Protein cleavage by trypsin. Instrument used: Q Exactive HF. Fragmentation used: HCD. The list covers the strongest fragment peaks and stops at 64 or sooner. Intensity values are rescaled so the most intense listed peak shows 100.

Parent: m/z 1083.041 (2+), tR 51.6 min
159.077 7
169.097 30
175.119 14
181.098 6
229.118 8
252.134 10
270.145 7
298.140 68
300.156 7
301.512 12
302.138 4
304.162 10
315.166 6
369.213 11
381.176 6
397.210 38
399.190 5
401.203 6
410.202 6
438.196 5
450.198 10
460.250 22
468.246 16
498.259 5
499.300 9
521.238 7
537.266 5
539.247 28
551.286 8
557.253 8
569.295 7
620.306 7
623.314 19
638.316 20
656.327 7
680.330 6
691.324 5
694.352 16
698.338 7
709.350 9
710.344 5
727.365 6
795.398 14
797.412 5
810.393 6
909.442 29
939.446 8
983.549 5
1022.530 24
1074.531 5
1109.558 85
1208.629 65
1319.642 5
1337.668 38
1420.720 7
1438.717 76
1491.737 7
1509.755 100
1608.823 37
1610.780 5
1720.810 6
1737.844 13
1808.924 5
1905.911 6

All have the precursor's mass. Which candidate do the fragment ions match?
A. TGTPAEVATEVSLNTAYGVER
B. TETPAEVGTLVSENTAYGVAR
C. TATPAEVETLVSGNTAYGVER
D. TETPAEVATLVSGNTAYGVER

Choice A, TGTPAEVATEVSLNTAYGVER. In terms of matched b and y ions, the counts are 18 for A, 1 for B, 7 for C and 7 for D.

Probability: 99%
Assigned peaks:
ion	m/z
b2	159.077
int(PA)	169.097
y1	175.119
int(EV)	229.118
int(TPA-H2O)	252.134
int(TPA)	270.145
int(PAE)	298.140
int(AEV)	300.156
int(ATE)	302.138
y2	304.162
int(SLN)	315.166
int(PAEV)	397.210
int(TPAE)	399.190
int(EVAT)	401.203
b5-H2O	410.202
int(NTAY)	450.198
y4	460.250
int(PAEVA)	468.246
b6-H2O	539.247
b6	557.253
int(PAEVAT)	569.295
y5	623.314
b7-H2O	638.316
b7	656.327
y6	694.352
b8-H2O	709.350
b8	727.365
y7	795.398
b9-H2O	810.393
y8	909.442
b10-H2O	939.446
y9	1022.530
parent-NH3++	1074.531
y10	1109.558
y11	1208.629
y12	1337.668
y13-H2O	1420.720
y13	1438.717
y14-H2O	1491.737
y14	1509.755
y15	1608.823